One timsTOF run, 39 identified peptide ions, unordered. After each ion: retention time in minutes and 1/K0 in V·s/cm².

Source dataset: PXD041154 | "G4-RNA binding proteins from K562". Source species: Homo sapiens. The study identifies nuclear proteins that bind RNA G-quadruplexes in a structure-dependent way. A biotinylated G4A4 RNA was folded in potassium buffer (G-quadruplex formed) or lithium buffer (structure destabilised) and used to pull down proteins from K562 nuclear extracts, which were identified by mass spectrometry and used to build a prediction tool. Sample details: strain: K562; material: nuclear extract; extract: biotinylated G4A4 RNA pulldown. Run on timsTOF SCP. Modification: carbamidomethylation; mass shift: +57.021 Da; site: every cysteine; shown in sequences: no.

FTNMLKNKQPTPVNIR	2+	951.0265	18.4	1.140
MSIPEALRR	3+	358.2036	20.8	0.699
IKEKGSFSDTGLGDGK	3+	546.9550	13.0	0.788
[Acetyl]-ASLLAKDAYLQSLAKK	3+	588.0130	31.3	0.862
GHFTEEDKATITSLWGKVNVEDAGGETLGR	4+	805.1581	30.9	1.029
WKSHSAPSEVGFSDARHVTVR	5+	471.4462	15.4	0.799
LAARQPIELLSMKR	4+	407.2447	23.1	0.750
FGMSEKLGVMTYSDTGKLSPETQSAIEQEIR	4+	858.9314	31.6	1.068
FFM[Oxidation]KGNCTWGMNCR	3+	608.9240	21.6	0.816
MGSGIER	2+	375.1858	9.4	0.713
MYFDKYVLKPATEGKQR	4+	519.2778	21.0	0.824
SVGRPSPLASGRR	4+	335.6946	8.7	0.687
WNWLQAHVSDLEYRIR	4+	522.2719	34.6	0.816
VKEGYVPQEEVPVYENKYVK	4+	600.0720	21.5	0.869
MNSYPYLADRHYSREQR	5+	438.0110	15.8	0.739
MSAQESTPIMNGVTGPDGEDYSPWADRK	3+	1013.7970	29.4	1.008
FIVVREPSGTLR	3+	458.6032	20.7	0.773
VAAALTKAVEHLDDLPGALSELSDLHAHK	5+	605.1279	37.6	0.856
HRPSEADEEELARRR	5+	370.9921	9.8	0.674
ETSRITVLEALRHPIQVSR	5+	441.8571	25.8	0.801
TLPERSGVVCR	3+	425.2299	11.7	0.711
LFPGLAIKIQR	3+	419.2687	29.1	0.770
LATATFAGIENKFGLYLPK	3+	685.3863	39.7	0.926
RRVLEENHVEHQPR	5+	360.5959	6.9	0.689
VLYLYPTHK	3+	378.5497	20.3	0.703
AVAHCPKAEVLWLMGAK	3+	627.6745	29.1	0.881
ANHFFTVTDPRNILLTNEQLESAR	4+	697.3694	33.3	0.921
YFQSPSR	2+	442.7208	12.8	0.771
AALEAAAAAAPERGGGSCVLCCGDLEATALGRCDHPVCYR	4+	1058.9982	27.3	1.155
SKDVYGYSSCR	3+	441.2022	12.2	0.729
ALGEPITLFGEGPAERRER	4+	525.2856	26.5	0.809
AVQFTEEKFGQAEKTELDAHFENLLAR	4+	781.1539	32.5	1.015
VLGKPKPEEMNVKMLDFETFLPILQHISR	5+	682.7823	41.9	0.979
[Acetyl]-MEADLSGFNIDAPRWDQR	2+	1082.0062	39.5	1.199
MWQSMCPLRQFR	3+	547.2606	28.0	0.804
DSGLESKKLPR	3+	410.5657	11.3	0.739
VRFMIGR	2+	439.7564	19.0	0.773
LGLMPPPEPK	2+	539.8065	22.7	0.852
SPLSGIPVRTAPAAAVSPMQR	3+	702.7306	24.4	1.000